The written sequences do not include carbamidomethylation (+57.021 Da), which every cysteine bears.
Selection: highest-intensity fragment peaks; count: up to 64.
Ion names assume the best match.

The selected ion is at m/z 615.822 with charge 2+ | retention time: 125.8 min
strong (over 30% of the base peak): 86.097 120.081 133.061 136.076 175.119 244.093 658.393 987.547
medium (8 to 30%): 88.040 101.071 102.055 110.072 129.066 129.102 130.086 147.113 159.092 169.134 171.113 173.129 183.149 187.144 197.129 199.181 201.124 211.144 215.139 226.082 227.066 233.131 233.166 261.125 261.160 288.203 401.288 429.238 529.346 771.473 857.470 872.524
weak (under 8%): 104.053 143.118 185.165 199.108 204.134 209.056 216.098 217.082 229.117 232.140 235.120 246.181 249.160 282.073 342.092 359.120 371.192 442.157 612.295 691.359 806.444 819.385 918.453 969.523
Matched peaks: y1+ +R = 175.119; y2+ +L = 288.203; y3+ +L = 401.288; y4+ +Q = 529.346; y5+ +E = 658.393; y6+ +L = 771.473; y7+ +T = 872.524; y8+ +D = 987.547; b2+ +DQ = 244.093; b3+ +D = 359.120; b2-H2O+ = 226.082; b2-NH3+ = 227.066; b3-NH3+ = 342.092; b4-H2O+ = 442.157; a1+ = 88.040; a2+ = 216.098; LEQ internal = 371.192; immonium L/I = 86.097; immonium Q = 101.071; immonium E = 102.055
Assignment: DQDTLEQLLR
Assignment confidence: 99%
Next best: none in contention
Modifications: none; Chemical formula: C51H87N15O20; Calculated monoisotopic mass: 1229.6252 Da; Share of listed intensity explained: 41%; Bond coverage: 8 of 9; Protein match: CCAAT/enhancer-binding protein homolog 1 (cebp-1, Q18909); Position in protein: 289-298; Neutral mass: 1229.629 Da; Stretches of unproven order: D1-Q2

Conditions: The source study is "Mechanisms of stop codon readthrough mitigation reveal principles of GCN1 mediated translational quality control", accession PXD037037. Species in the dataset: Caenorhabditis elegans and Homo sapiens. The protease used was trypsin. Run on Q Exactive HF, fragmented with HCD.